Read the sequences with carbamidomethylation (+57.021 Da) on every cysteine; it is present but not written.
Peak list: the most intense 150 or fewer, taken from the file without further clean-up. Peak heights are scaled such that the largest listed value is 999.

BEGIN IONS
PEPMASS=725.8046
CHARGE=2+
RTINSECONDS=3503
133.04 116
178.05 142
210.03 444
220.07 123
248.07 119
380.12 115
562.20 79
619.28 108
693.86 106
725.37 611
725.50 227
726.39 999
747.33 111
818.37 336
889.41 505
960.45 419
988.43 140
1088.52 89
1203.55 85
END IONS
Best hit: CSDQAAAQRWEE
Certainty: 99%
Mods: only the fixed ones
Precursor error: +0.2 ppm
Matched intensity: 46%
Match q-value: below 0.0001
From protein: Molybdopterin synthase catalytic subunit (moaE, Q9HX97)
Position in protein: 139-150
Organism: Pseudomonas aeruginosa
What each peak is:
- 133.04: a1
- 220.07: a2
- 248.07: b2
- 562.20: b5
- 619.28: y4
- 747.33: y5
- 818.37: y6
- 889.41: y7
- 960.45: y8
- 988.43: b9
- 1088.52: y9
- 1203.55: y10

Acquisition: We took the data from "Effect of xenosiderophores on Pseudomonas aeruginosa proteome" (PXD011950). Biological source: Pseudomonas aeruginosa PAO1. Digestion was done with trypsin. What were the spectra measured on? Q Exactive.